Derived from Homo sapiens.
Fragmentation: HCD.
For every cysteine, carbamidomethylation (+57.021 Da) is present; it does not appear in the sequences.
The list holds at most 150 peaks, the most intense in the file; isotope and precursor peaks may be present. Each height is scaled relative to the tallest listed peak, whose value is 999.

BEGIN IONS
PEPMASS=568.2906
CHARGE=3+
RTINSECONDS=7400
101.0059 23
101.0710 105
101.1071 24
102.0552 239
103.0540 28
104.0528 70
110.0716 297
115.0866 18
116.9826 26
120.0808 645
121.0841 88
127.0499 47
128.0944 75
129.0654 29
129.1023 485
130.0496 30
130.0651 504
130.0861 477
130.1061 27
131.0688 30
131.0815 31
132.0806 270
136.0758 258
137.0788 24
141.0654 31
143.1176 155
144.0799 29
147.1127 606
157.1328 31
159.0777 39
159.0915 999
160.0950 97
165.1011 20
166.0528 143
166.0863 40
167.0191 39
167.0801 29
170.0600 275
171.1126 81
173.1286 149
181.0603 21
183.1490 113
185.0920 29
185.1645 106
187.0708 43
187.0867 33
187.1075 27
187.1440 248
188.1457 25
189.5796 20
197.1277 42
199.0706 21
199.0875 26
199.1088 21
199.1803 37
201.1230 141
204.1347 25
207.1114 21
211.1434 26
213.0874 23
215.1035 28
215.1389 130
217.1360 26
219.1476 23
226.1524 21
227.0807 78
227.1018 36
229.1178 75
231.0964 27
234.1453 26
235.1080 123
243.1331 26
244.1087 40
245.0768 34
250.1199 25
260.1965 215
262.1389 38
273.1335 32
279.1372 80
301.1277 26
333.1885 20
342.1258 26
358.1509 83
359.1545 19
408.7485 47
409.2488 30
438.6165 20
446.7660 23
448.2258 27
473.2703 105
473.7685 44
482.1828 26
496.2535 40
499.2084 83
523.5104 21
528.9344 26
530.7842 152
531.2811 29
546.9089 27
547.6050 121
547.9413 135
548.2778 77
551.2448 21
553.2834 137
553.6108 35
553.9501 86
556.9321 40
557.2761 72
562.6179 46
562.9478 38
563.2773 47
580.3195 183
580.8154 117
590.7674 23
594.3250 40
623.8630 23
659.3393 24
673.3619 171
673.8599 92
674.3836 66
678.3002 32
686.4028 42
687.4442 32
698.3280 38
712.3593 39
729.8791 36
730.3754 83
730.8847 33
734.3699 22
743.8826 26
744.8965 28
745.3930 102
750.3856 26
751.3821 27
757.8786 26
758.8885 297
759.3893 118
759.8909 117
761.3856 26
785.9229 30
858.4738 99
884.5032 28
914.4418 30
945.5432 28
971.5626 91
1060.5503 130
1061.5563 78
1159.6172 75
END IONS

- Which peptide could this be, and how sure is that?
  * WGNWVDEERASLLK (0.99)

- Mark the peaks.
  y1 147.1127, y2 260.1965, y3^2 187.1440, y6 687.4442, y7^2 408.7485, y8 945.5432, y8^2 473.2703, y9 1060.5503, y9^2 530.7842, y10 1159.6172, y10^2 580.3195, y11^2 673.3619, y12^2 730.3754, y13^2 758.8885, b2 244.1087, b3 358.1509, y1-H2O 129.1023, y1-NH3 130.0861, y13-NH3^2 750.3856, precursor-NH3^3 562.6179, imm K 101.1071, imm E 102.0552, imm W 159.0915, imm W iso1 160.0950, b3 iso1 359.1545, y7^2 iso1 409.2488, y8^2 iso1 473.7685, y9^2 iso1 531.2811, precursor-NH3^3 iso1 562.9478, precursor-NH3^3 iso2 563.2773, y11^2 iso1 673.8599, y13^2 iso1 759.3893, y13^2 iso2 759.8909, y9 iso1 1061.5563

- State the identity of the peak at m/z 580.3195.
  Identity of m/z 580.3195: y10^2 - the last 10 residues (VDEERASLLK), charge 2+.

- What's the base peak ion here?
  m/z 159.0915 = imm W; the immonium ion of tryptophan.

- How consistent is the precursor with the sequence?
  Calc. m/z 568.2898, error +1.5 ppm.

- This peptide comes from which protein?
  Protein LYRIC (MTDH, Q86UE4), residues 401 to 414.